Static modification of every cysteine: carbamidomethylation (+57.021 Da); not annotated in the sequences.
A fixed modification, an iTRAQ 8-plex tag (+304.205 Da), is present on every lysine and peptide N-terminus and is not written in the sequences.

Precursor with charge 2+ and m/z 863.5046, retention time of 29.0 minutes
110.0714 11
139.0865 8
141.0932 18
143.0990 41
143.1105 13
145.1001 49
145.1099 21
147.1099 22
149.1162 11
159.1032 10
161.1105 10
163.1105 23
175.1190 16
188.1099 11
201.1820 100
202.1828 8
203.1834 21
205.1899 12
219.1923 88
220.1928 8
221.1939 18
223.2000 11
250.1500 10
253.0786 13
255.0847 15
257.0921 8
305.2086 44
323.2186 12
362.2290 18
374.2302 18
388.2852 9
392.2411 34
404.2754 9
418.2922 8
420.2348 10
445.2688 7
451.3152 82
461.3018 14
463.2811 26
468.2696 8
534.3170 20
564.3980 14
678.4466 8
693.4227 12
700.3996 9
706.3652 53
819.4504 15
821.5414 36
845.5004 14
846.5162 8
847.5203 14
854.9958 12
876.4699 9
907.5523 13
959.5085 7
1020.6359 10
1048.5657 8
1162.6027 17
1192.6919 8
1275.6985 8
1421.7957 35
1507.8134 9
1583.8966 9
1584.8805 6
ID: SAAGDIGTANIK (confidence 99%)
Modifications: only the fixed ones
Formula: C60[13C]14H128N20[15N]2O24
Calculated mass: 1724.9882 Da
Backbone bonds with an ion: 9 of 11
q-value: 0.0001
Order not fixed by the main ion series: G4-D5, T8-A9
Annotated peaks:
mz,ion
392.2411,b1
445.2688,b2-H2O
451.3152,y1
463.2811,b2
534.3170,b3
564.3980,y2
678.4466,y3
706.3652,b5
819.4504,b6
854.9958,parent-NH3^2
876.4699,b7
907.5523,y6
959.5085,b8-H2O
1020.6359,y7
1048.5657,b9
1162.6027,b10
1192.6919,y9
1275.6985,b11

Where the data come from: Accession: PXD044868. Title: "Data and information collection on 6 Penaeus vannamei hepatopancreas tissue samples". Species sampled: Penaeus vannamei. Experimental condition: material: hepatopancreas; treatment: white spot syndrome virus infection; time: 12 h post infection. Proteolysis was carried out with trypsin. Data acquired on Q Exactive HF.